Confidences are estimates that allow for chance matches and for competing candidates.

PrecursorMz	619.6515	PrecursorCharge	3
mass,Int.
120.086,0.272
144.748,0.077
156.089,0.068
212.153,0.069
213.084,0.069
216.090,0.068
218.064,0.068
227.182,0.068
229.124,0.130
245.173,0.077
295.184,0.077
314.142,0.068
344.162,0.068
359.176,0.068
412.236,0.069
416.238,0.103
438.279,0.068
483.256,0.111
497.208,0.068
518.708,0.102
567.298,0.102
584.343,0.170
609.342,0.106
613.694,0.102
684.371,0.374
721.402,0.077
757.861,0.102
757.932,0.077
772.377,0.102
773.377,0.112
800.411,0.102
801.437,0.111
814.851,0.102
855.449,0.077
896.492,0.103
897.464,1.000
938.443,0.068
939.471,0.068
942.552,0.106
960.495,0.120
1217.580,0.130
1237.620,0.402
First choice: M[+15.9949]PVLQVFEPDTPDKPK
ID confidence: 0.90
Lower-ranked matches: -
Elemental formula: C84H133N19O26S
Monoisotopic mass: 1855.9390 Da
Precursor error: -3.4 ppm
Cleavages seen: 6 of 15
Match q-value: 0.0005
Peak identities: b3 (344.162), b5-H2O (567.298), y5 (584.343), b6 (684.371), y7 (800.411), y15(2+) (855.449), y8 (897.464)

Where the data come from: The origin of the sample is Opisthorchis viverrini. The sample: material: extracellular vesicles pelleting at 15,000 g (microvesicles); extract: EV cargo (luminal) proteins. Proteolysis was carried out with trypsin. Data acquired on TripleTOF 6600.